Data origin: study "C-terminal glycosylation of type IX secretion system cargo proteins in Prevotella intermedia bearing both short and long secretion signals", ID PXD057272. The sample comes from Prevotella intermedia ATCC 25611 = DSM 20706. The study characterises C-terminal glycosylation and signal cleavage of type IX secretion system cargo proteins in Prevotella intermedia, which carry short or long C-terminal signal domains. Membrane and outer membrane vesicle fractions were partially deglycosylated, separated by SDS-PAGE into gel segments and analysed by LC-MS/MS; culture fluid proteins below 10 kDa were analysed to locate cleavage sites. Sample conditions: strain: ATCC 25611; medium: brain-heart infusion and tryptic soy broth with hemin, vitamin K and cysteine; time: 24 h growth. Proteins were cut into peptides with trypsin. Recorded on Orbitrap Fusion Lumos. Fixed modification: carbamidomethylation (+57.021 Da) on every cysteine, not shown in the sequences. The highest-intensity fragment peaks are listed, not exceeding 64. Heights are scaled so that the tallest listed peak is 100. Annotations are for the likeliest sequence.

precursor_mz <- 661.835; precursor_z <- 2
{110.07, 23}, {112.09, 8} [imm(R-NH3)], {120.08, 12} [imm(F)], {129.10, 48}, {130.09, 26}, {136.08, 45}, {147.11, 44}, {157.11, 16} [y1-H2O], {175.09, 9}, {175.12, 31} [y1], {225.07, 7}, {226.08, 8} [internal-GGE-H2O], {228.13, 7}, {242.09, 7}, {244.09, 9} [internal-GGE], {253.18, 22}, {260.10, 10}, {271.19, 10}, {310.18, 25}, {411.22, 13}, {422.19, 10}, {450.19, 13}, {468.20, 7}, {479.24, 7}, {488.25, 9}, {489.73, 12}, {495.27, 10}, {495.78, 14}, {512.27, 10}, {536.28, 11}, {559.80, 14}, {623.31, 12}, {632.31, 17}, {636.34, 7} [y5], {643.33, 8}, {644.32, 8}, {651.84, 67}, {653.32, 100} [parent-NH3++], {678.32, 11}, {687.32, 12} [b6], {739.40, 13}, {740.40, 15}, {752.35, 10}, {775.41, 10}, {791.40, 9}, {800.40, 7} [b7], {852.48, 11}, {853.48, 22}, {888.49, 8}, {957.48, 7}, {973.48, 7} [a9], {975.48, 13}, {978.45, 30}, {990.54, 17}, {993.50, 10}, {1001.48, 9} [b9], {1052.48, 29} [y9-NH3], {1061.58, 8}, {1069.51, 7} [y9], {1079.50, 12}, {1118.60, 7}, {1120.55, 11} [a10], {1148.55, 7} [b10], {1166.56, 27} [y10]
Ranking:
1) RPW(kyn)GGELNSFR 85%
2) another sequence or form 15%
Matched intensity: 29% | Bonds covered: 6 of 10 | Observed mass: 1321.655 Da | Residues whose order the peaks leave open: W3-E6, N8-S9